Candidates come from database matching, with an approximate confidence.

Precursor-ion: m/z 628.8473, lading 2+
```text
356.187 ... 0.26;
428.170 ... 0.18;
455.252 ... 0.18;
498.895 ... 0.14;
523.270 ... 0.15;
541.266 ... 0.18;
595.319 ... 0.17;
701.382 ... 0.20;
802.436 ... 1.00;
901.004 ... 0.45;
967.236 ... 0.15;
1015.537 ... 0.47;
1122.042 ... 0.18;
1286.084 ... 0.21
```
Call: AAVNVTADASIPK
Certainty: highly likely
PTMs: none
Precursor error: +2.3 ppm
Observed mass: 1255.680 Da
Identified fragments:
802.436: y8
1015.537: y10
356.187: b4
701.382: y7

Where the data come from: The sample was prepared from Arabidopsis thaliana. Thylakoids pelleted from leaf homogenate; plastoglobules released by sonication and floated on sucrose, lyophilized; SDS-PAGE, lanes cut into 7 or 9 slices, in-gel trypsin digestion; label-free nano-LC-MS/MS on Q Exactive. The sample: strain: Col-0; time: 2.5 weeks growth; medium: soil, 16 hour photoperiod. Digestion was done with trypsin. Run on Q Exactive.